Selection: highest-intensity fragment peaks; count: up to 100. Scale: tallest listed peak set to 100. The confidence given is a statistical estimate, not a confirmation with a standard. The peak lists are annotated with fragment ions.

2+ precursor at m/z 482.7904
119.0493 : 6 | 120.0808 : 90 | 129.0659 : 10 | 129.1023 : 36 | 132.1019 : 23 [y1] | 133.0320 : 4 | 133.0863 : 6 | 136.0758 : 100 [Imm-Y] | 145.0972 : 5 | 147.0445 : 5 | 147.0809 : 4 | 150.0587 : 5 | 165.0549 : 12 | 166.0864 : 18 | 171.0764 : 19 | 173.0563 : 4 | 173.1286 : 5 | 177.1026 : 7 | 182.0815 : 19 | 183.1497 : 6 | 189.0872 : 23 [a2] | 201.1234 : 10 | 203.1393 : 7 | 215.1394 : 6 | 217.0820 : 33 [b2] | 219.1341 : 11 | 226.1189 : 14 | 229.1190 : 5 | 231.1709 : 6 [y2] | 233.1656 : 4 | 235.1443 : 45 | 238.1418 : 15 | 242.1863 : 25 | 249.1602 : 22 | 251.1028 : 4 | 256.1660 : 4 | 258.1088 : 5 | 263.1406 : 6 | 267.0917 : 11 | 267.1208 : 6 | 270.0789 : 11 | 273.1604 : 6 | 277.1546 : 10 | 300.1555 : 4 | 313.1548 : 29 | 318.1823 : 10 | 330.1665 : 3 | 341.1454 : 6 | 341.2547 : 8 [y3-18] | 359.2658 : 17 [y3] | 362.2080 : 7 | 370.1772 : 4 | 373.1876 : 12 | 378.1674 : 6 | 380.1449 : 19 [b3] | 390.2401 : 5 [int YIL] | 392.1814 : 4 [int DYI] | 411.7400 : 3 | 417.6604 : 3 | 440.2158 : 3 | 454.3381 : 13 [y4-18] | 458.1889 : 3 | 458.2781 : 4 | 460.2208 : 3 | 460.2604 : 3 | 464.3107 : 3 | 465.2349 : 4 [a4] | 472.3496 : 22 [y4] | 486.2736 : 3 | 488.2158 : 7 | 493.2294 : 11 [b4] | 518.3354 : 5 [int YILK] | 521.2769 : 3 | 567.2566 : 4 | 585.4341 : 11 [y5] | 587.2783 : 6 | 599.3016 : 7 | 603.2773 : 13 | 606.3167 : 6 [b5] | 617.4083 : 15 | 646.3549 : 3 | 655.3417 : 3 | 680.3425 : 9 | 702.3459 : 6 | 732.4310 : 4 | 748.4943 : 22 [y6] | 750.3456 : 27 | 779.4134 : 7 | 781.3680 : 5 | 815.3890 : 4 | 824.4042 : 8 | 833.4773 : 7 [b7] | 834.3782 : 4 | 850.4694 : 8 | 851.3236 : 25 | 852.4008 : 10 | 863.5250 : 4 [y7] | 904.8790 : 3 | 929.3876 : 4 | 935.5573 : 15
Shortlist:
1. TDYILKVL	99%
Chemical formula: C46H77N9O13 | Error: +2.2 ppm | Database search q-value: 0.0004 | Observed mass: 963.566 Da | Residues whose order the peaks leave open: none

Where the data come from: The sample comes from Homo sapiens. Conditions of this sample: material: primary tumor tissue (large intestine); clinical group: colorectal adenocarcinoma; extract: HLA class I peptides (W6/32 immunoprecipitation). The peptides went into the measurement without being digested by a protease. Acquisition instrument: Orbitrap Ascend.